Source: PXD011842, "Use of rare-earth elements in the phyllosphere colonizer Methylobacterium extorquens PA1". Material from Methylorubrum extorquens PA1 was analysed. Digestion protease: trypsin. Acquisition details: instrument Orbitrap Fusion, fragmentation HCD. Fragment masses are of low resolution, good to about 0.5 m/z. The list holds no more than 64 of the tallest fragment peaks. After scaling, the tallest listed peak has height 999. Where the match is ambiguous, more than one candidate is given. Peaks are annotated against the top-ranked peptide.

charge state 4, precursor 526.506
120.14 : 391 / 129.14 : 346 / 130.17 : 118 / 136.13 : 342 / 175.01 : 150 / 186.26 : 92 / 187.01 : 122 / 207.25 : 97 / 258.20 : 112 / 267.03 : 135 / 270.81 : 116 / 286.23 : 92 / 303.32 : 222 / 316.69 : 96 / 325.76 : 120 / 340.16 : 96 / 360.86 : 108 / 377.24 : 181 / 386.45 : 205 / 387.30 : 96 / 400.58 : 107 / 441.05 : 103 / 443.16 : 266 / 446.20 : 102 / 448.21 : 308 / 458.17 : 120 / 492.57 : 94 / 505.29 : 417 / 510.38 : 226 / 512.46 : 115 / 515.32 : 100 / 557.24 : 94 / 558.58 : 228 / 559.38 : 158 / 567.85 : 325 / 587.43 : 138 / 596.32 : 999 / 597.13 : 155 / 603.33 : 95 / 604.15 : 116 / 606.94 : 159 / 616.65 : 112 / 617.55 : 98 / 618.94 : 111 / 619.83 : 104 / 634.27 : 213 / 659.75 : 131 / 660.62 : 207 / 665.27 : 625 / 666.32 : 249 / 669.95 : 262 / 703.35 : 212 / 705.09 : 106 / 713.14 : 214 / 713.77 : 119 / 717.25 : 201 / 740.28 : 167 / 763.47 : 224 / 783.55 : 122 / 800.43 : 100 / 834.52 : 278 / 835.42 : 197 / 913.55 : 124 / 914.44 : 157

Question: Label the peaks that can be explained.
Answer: 175.01 -> y1+ +R, 377.24 -> y3+ +AM, 448.21 -> y4+ +A, 634.27 -> y6+ +GE, 763.47 -> y7+ +E, 834.52 -> y8+ +A, 510.38 -> y10++ +GK, 567.85 -> y11++ +D, 596.32 -> y12++ +G, 669.95 -> y13++ +F, 515.32 -> b4+, 258.20 -> b4++, 120.14 -> Imm-F, 136.13 -> Imm-Y

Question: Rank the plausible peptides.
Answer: TKWVYSFGDGKAEGEAAMR [99%]

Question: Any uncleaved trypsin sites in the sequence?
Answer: Number missed: 2, directly after K2 and K11.

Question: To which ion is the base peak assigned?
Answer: At m/z 596.32 the ion is y12++, which denotes the last 12 residues (GDGKAEGEAAMR), charge 2+.

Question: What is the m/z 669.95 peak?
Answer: You are looking at y13++ at m/z 669.95, which corresponds to the last 13 residues (FGDGKAEGEAAMR), charge 2+.